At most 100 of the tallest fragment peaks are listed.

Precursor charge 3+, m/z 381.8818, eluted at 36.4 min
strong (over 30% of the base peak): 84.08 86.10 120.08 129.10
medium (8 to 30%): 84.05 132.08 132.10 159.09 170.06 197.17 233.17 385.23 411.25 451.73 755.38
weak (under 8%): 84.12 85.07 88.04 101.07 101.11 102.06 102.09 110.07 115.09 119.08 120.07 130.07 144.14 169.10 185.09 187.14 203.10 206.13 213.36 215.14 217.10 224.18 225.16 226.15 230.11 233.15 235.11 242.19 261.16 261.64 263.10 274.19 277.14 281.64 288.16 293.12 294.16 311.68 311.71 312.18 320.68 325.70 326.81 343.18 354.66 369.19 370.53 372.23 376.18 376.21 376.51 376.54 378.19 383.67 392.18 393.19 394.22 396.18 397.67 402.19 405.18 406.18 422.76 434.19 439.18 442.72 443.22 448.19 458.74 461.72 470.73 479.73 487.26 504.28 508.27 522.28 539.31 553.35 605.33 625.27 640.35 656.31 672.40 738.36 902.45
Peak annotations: Q-NH3 immonium at 84.05 | K-NH3 immonium at 84.08 | L/I immonium at 86.10 | D immonium at 88.04 | Q immonium at 101.07 | a1 at 101.11 | H immonium at 110.07 | F immonium at 120.08 | y3++ at 206.13 | b2-H2O at 224.18 | b2-NH3 at 225.16 | b2 at 242.19 | y4-NH3++ at 261.64 | y2 at 274.19 | y5-H2O++ at 311.68 | y5++ at 320.68 | y6-H2O++ at 369.19 | b3-NH3 at 372.23 | precursor-NH3+++ at 376.21 | precursor-NH3+++ isotope at 376.54 | y6++ at 378.19 | y3-NH3 at 394.22 | y3 at 411.25 | y7-H2O++ at 442.72 | y7-NH3++ at 443.22 | y7++ at 451.73 | b4-NH3 at 487.26 | b4 at 504.28 | y8++ at 508.27 | y4-NH3 at 522.28 | y4 at 539.31 | b5 at 605.33 | y5 at 640.35 | y6-NH3 at 738.36 | y6 at 755.38 | y7 at 902.45
Possible peptides:
  KLFDTQHRV - high, 99%
PTMs: none
Elemental formula: C51H82N16O14
From protein: tRNA wybutosine-synthesizing protein 2 homolog (TRMT12, Q53H54)
Protein positions: 41-49
Precursor neutral mass: 1142.624 Da

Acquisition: The biological source of the sample is Homo sapiens. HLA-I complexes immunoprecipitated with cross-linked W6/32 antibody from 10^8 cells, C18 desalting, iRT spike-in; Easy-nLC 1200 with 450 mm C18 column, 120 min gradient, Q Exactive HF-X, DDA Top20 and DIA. Conditions of this sample: strain: HAP1; material: cultured cells; extract: HLA class I immunopeptides (W6/32 immunoprecipitation). Sample preparation did not include digestion with a protease. Peptide fragmentation: HCD.